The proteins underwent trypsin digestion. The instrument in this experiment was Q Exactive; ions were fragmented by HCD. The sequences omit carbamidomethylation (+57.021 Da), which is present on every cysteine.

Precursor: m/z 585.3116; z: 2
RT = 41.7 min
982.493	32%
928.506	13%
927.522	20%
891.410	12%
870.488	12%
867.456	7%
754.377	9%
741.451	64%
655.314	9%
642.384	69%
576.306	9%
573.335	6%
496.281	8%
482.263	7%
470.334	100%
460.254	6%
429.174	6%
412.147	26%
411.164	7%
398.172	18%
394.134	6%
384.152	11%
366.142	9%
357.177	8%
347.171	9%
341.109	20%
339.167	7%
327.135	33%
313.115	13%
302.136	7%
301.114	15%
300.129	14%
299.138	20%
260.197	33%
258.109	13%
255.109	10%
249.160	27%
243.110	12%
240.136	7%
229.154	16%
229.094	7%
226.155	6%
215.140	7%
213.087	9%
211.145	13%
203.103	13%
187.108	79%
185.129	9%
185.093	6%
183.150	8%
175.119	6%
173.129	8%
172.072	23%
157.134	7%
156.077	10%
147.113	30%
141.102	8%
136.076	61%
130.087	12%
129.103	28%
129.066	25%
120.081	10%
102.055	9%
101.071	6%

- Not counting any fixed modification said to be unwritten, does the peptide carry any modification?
  No, nothing to report.

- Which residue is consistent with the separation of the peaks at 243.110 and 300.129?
  Gap: 57.019 | Match: glycine (G) | Residue mass: 57.021

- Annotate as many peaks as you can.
  - y1, 147.113
- y2, 260.197
- y4, 470.334
- y6, 642.384
- y7, 741.451
- y8, 870.488
- y9, 927.522
- b2, 129.066
- b3, 243.110
- b4, 300.129
- b5, 429.174
- y1-H2O, 129.103
- y1-NH3, 130.087
- b5-H2O, 411.164
- b5-NH3, 412.147
- a2, 101.071
- prec-H2O(2+), 576.306
- int GNG, 229.094
- int NGE, 301.114
- imm E, 102.055

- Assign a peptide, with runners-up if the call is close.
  {"AGNGEVGDPIIK": "very strong, 99%"}

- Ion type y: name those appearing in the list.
  y1, y2, y4, y6, y7, y8 and y9.